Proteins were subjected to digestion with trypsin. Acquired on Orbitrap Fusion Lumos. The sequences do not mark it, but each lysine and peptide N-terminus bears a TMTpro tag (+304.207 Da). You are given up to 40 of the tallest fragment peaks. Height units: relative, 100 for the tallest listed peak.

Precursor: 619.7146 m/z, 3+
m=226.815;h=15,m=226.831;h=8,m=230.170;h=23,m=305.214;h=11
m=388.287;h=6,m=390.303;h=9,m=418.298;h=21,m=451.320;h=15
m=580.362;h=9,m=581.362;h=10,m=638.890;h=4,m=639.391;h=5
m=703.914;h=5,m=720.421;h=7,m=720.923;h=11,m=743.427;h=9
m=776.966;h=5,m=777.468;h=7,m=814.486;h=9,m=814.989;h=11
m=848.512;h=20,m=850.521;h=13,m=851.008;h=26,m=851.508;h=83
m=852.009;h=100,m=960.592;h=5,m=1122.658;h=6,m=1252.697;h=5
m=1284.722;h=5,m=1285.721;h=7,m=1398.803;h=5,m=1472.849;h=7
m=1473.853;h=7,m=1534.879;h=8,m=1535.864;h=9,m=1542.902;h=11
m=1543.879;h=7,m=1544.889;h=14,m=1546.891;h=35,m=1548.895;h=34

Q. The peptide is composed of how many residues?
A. Length: 7 residues.

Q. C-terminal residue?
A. Lysine, K.

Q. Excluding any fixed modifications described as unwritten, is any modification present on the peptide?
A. No modifications to list.

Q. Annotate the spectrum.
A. y1 +K (451.320) | y2 +E (580.362) | y3 +Y (743.427) | y5(2+) +TK (638.890) | y6(2+) +Y (720.421) | b1 +L (418.298) | b2 +Y (581.362) | b5(2+) +TKY (639.391) | b6(2+) +E (703.914) | a1 (390.303) | tag ion (305.214) | y6(2+)+i (720.923)

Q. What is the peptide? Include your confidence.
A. LYTKYEK
Certainty: firm, 99%

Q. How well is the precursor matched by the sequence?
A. Calc. m/z 619.7149, error -0.5 ppm.

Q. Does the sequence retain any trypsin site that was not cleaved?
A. Yes; the enzyme missed 1, after K4.

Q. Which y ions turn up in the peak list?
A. y1, y2, y3, y5 and y6.

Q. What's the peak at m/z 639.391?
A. Ion b5(2+) is the peak at m/z 639.391: the first 5 residues (LYTKY), charge 2+.